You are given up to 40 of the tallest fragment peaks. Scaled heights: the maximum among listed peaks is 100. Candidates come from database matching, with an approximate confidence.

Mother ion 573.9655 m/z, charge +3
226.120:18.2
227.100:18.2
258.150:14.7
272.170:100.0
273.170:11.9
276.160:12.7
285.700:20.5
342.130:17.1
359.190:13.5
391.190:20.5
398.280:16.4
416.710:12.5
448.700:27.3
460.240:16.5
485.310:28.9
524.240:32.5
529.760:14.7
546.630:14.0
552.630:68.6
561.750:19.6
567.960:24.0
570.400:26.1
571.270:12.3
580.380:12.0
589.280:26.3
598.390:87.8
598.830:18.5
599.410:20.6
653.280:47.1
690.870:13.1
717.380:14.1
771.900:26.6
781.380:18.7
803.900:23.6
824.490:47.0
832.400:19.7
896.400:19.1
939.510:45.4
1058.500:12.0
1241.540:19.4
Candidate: LGGK(+42.05)LSPEDKETM(+15.99)EK - 85%
PTMs: trimethylation on K4 and oxidation on M13; Chemical formula: C73H126N18O27S; Calculated mass: 1718.8761 Da; Neutral mass: 1718.875 Da; Stretches of unproven order: G2-K4, L5-S6, P7-E8, T12-M13, E14-K15
Identified fragments: 276.160 y2 | 524.240 y4 | 653.280 y5 | 781.380 y6 | 391.190 y6^2+ | 896.400 y7 | 448.700 y7^2+ | 561.750 y9^2+ | 803.900 y14^2+ | 398.280 b4 | 598.390 b6 | 824.490 b8 | 939.510 b9 | 598.830 b11^2+ | 359.190 y3-CH4SO | 460.240 y4-CH4SO | 589.280 y5-CH4SO | 717.380 y6-CH4SO | 832.400 y7-CH4SO | 1058.500 y9-CH4SO | 771.900 y14-CH4SO^2+ | 580.380 b6-H2O | 570.400 a6 | 552.630 precursor-CH4SO^3+ | 567.960 precursor-H2O^3+ | 227.100 int. PE | 342.130 int. PED

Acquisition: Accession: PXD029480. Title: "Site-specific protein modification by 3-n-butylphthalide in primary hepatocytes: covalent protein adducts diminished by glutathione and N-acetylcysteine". Source species: Rattus norvegicus. Enzyme used for proteolysis: trypsin. The spectra were recorded on Q Exactive HF-X.